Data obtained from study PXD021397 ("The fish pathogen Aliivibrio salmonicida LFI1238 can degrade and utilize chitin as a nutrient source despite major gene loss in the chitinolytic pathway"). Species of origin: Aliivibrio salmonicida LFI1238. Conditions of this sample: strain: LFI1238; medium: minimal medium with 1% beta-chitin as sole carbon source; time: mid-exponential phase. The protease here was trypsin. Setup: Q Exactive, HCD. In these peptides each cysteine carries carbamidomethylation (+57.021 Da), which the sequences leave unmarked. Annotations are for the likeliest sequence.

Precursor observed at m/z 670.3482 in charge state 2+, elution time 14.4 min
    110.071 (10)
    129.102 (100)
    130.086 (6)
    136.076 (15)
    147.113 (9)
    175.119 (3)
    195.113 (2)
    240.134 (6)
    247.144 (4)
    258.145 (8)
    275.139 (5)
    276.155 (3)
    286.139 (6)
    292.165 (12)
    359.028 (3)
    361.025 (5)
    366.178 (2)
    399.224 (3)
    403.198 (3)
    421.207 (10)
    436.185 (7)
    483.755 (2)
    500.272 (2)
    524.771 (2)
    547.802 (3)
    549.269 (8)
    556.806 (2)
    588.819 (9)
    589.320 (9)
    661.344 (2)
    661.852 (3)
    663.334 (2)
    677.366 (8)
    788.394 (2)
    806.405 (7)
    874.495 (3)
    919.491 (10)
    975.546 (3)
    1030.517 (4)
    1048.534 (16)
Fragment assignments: y1 +K (147.113) | y2 +E (276.155) | y3 +C (436.185) | y4 +L (549.269) | y5 +K (677.366) | y6 +E (806.405) | y7 +L (919.491) | y8 +E (1048.534) | y8^2+ (524.771) | y9^2+ +K (588.819) | b2 +YK (292.165) | b3 +E (421.207) | b5 +LE (663.334) | y1-H2O (129.102) | y1-NH3 (130.086) | y2-H2O (258.145) | y6-H2O (788.394) | y8-H2O (1030.517) | b2-NH3 (275.139) | b3-H2O (403.198) | precursor-H2O^2+ (661.344) | internal KELE (500.272) | imm Y (136.076) | y9^2+ M+1 (589.320)
Call: YKELEKLCEK
Confidence in the match: very strong
Bonds covered: 9 of 9; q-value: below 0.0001; Species: Aliivibrio salmonicida; Measured neutral mass: 1338.682 Da